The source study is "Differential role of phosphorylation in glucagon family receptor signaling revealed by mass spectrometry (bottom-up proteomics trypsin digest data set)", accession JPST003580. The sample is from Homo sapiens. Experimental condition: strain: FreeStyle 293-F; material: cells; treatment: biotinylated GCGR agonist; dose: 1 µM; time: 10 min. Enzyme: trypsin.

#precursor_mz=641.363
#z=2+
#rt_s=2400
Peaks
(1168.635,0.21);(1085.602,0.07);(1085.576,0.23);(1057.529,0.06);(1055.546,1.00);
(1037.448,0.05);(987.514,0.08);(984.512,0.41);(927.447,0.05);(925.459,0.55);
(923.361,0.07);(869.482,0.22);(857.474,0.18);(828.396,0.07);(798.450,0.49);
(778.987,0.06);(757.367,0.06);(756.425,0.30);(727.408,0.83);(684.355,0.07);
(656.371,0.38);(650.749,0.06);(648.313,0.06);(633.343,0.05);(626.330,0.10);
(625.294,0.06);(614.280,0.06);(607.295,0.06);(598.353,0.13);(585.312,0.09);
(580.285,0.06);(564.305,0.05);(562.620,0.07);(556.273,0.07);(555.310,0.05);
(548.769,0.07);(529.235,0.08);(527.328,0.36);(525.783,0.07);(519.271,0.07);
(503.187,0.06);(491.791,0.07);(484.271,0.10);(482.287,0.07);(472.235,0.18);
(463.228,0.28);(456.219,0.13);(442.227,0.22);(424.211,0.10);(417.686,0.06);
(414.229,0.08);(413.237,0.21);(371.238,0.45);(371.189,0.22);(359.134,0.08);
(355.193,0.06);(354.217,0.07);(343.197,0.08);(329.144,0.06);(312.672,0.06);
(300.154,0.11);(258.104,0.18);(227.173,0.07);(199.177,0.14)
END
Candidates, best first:
1. ILADAAAEGVPVR	99%
Intensity explained: 53% | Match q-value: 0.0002 | From protein: Protein YIF1B (YIF1B, Q5BJH7) | Protein positions: 271-283
Peak labels: a2 (199.177), b2 (227.173), int LAD (300.154), int ADAA (329.144), y3-NH3 (354.217), int LADA (371.189), y3 (371.238), b4 (413.237), b5 (484.271), y11-H2O++ (519.271), y5 (527.328), b6 (555.310), y6 (656.371), y7 (727.408), y8 (798.450), y9 (869.482), y10 (984.512), y11 (1055.546), y12 (1168.635)